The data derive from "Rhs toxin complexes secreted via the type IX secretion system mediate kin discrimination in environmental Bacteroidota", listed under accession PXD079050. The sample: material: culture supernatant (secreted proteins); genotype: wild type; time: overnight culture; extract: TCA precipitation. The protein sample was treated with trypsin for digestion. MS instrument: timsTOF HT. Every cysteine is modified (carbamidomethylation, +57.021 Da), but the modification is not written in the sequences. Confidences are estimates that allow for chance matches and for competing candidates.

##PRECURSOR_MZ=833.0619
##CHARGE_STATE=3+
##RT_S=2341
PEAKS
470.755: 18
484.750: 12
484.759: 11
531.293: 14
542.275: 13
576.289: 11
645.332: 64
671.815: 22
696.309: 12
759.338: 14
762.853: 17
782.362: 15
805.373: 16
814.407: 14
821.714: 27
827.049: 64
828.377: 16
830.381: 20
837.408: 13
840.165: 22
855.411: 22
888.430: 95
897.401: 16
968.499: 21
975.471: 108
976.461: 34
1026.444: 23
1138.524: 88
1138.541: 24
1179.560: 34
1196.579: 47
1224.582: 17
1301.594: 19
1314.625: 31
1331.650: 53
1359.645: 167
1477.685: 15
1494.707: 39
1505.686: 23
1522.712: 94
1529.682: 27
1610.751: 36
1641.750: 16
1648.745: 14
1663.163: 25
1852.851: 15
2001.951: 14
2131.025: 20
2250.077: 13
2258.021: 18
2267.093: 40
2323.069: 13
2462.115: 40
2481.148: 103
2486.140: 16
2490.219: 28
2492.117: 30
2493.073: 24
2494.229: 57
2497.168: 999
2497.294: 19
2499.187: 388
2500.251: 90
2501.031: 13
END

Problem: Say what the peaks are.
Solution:
531.29,y4
645.33,y5 +N
888.43,y7 +GW
975.47,y8 +S
1138.52,y9 +Y
1301.59,y10 +Y
1529.68,y12 +NN
2131.03,y17
855.41,b7
968.50,b8 +I
484.75,b8^2+
1196.58,b10 +NN
1359.65,b11 +Y
1522.71,b12 +Y
805.37,b13^2+ +S
1852.85,b15 +GW
2323.07,b19
2250.08,y18-H2O
576.29,b5-H2O
837.41,b7-H2O
1179.56,b10-NH3
671.82,b11-NH3^2+
1505.69,b12-NH3
1648.75,b14-H2O
1331.65,a11
1494.71,a12
827.05,parent-H2O^3+
2497.17,parent

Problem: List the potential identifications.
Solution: NDHKVNFINNYYSGWNENIR - 99%

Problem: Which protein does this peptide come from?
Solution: Alpha/beta hydrolase (D1632_03905, A0A3M7LG72), residues 39 to 58.

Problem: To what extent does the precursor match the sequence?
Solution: Calculated m/z: 833.0596; error: +2.7 ppm.

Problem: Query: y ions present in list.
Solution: y4, y5, y7, y8, y9, y10, y12 and y17.